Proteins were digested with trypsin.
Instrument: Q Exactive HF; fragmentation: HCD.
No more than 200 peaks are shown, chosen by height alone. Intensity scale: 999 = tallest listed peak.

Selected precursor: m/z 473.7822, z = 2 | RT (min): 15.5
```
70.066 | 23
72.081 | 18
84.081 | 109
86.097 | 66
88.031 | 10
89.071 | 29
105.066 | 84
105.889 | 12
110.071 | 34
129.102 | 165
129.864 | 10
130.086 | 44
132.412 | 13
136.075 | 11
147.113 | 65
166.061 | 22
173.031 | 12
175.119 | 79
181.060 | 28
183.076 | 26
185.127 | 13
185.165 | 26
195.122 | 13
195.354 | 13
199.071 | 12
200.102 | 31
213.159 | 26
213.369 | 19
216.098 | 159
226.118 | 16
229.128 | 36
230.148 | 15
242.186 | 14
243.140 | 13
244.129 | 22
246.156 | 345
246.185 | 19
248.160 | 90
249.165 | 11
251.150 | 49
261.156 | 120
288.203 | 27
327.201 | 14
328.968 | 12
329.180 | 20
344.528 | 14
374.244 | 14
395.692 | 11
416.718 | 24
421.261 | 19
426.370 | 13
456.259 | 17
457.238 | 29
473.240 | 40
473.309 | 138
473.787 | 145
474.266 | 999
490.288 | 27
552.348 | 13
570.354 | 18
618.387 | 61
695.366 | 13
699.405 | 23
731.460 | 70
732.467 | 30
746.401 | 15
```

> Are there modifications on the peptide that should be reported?
No, nothing to report.

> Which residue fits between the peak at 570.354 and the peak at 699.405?
The two peaks differ by 129.051; this matches glutamate (E), residue mass 129.043.

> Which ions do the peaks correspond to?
[(147.113, "y1"), (248.160, "y2"), (490.288, "y4"), (618.387, "y5"), (731.460, "y6"), (216.098, "b2"), (329.180, "b3"), (570.354, "b5"), (699.405, "b6"), (129.102, "y1-H2O"), (130.086, "y1-NH3"), (230.148, "y2-H2O"), (421.261, "y7-H2O^2"), (199.071, "b2-NH3"), (552.348, "b5-H2O"), (84.081, "imm(K-NH3)"), (86.097, "imm(L/I)"), (249.165, "y2 iso1"), (732.467, "y6 iso1")]

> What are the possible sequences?
1) SQIKIETK (confident, 99%)

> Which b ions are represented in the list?
b2, b3, b5 and b6.

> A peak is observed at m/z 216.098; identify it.
The peak at m/z 216.098 is b2: the first 2 residues (SQ), charge 1+.

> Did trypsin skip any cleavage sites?
Yes: after K4 (1 in all).